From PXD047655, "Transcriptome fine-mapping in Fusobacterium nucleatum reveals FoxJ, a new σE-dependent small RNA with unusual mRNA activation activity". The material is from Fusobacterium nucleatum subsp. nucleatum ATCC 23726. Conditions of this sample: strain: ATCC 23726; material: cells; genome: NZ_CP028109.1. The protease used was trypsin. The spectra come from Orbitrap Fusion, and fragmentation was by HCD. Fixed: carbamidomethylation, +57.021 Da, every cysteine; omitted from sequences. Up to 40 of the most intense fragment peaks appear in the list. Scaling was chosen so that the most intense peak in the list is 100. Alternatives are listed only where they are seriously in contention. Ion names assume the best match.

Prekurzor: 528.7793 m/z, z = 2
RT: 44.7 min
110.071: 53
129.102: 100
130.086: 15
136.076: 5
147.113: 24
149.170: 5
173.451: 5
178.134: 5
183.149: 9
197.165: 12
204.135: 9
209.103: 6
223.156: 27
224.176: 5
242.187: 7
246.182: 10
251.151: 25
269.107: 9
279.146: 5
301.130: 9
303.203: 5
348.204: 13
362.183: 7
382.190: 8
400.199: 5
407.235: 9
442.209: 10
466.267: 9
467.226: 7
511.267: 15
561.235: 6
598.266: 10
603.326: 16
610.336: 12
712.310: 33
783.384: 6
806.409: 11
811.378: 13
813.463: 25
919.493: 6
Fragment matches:
m/z 110.071: immonium H
m/z 129.102: y1-H2O
m/z 130.086: y1-NH3
m/z 147.113: y1
m/z 223.156: a2
m/z 246.182: y2
m/z 251.151: b2
m/z 362.183: b3-H2O
m/z 467.226: b4
m/z 598.266: b5
m/z 712.310: b6
m/z 783.384: a7
m/z 806.409: y7
m/z 811.378: b7
m/z 919.493: y8
What it could be:
  HLESMNVVK (confidence 0.99)
Modified residues: none
Explained intensity: 61%
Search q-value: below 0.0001
Protein match: Leucine--tRNA ligase (leuS, D5REJ3)
Probable second peptide in the scan: KIPIHYVGK/2 at m/z 527.83, with y2 204.135, b2 242.187, y3 303.203, y4 466.267, y5 603.326, y7 813.463